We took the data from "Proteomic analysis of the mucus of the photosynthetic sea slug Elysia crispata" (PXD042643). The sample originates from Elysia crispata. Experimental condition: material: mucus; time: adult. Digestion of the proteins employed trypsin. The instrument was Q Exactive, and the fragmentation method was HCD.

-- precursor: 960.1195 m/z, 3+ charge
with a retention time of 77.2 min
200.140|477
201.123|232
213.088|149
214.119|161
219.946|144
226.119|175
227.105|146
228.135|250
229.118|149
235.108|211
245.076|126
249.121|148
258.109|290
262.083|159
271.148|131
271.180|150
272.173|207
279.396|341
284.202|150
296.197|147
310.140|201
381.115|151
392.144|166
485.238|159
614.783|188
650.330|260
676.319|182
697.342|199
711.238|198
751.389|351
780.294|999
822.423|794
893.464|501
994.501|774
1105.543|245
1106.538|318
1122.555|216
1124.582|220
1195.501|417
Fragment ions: 392.14 = internal-DFE, 650.33 = y6, 676.32 = b5-H2O, 751.39 = y7, 822.42 = y8, 893.46 = y9, 994.50 = y10, 1105.54 = y11-NH3, 1106.54 = y11-NH3 isotope, 1122.56 = y11
Top hit: EKLC[Carbamidomethyl]YVALDFEQEMQTAATSSSLEK 90%
Chemical formula: C123H196N30O45S2 | Monoisotopic mass: 2877.3412 Da | Error: -1.6 ppm | Bond coverage: 6 of 24 | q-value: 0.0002 | Order not fixed by the main ion series: E1-M14, S20-K25